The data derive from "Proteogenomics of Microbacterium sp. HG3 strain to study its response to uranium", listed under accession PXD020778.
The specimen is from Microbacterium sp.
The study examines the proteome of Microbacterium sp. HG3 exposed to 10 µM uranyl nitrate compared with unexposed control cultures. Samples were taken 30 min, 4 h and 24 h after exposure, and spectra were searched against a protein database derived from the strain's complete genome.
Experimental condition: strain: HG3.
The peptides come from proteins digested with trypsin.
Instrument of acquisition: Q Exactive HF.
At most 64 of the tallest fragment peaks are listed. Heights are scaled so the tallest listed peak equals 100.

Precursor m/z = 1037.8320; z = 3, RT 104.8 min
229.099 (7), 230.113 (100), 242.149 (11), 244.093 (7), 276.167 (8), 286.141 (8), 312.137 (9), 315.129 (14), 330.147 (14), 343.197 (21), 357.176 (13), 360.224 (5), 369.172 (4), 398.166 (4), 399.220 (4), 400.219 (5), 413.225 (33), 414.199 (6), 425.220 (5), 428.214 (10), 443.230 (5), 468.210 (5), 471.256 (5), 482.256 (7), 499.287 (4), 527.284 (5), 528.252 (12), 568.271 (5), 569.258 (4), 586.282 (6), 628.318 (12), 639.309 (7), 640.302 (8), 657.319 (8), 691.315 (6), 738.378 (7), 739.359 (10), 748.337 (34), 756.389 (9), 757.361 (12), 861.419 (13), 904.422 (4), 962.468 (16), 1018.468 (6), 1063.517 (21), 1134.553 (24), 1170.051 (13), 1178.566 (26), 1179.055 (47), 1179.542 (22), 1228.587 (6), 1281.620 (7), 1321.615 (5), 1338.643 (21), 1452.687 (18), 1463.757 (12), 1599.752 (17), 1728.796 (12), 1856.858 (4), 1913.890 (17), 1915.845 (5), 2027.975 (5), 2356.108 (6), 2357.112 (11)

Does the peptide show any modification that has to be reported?
No, none to report.

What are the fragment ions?
mz,ion
229.099,internal-PM
230.113,b2
242.149,internal-QL
244.093,internal-QD
276.167,y2
286.141,internal-DAV
312.137,internal-PMT-H2O
315.129,internal-QDA
330.147,internal-PMT
343.197,b3
357.176,internal-LQD
400.219,internal-TLGQ
413.225,y3
414.199,internal-QDAV
428.214,internal-LQDA
443.230,internal-PMTL
471.256,b4
528.252,y4
568.271,b5-H2O
569.258,b5-NH3
586.282,b5
639.309,b6-H2O
657.319,b6
691.315,y5
738.378,b7-H2O
739.359,b7-NH3
748.337,y6
756.389,b7
861.419,y7
962.468,y8
1063.517,y9
1134.553,y10
1170.051,y21-NH3 2+
1281.620,y11
1321.615,y12-NH3
1338.643,y12
1452.687,y13
1599.752,y14
1728.796,y15
1856.858,y16
1913.890,y17
2356.108,y21
2357.112,y21 isotope

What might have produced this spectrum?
{"TQLQDAVPMTLGQEFNGFATTLGYDHTR": "confident, 99%"}

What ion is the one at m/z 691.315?
At m/z 691.315 the ion is y5, which denotes the last 5 residues (YDHTR), charge 1+.

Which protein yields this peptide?
Aspartate ammonia-lyase (PWF71_09765, A0AAJ5V9R9, Microbacterium maritypicum), residues 193 to 220 (not unique: other genes encoding it, 1).